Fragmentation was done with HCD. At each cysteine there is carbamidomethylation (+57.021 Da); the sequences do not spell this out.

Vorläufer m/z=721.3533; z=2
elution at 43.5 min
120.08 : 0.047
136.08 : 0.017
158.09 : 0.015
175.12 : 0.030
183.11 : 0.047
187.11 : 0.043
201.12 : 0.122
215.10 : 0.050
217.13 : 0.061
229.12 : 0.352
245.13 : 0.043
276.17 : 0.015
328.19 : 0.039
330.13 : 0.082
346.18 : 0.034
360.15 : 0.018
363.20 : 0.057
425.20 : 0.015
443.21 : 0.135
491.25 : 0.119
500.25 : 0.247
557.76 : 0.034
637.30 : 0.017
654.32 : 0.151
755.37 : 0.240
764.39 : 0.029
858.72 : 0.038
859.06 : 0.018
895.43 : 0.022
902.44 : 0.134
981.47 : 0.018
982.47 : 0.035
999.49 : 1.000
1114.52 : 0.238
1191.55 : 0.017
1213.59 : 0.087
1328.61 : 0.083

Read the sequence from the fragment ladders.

Taking the precursor at m/z 721.3533 with its charge of 2+, we get a neutral mass of 1440.692 Da.

y ladder (C-terminus first), start = water + proton (19.018):
y1 175.12: +156.10 = R
y2 276.17: +101.05 = T
y3 363.20: +87.03 = S
y5 654.32: +291.12 = possibly Q + Y (order not shown)
y6 755.37: +101.05 = T
y7 902.44: +147.07 = F
y8 999.49: +97.05 = P
y9 1114.52: +115.03 = D
y10 1213.59: +99.07 = V
y11 1328.61: +115.02 = D
What is left from the last y ion to MH+: 113.09 = L/I

b fragments, read from the N-terminus, starting with one proton (1.007):
b2 229.12: +228.11 = possibly D + L/I, or E + V, or M + P (order not shown)
b4 443.21: +214.09 = possibly D + V (order not shown)

These steps get as far as LDVDPFT<291.12>STR, leaving the gaps open. L = Leu or Ile.

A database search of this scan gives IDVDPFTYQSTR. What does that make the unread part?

291.12: YQ, 291.122 by calculation
Peptide mass: 1440.689 Da (calculated).

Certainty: 99%
What each peak is: 999.49 (y8) | 229.12 (b2) | 500.25 (y8^2) | 755.37 (y6) | 1114.52 (y9) | 654.32 (y5) | 443.21 (b4) | 902.44 (y7) | 201.12 (a2) | 1213.59 (y10) | 1328.61 (y11) | 330.13 (internal DVD) | 217.13 (internal PF-CO) | 363.20 (y3) | 215.10 (internal DV) | 120.08 (F immonium) | 245.13 (internal PF) | 187.11 (internal DV-CO) | 982.47 (y8-NH3) | 557.76 (y9^2) | 346.18 (y3-NH3) | 175.12 (y1) | 360.15 (internal DPF) | 981.47 (y8-H2O) | 136.08 (Y immonium) | 637.30 (y5-NH3) | 276.17 (y2) | 158.09 (y1-NH3) | 425.20 (b4-H2O)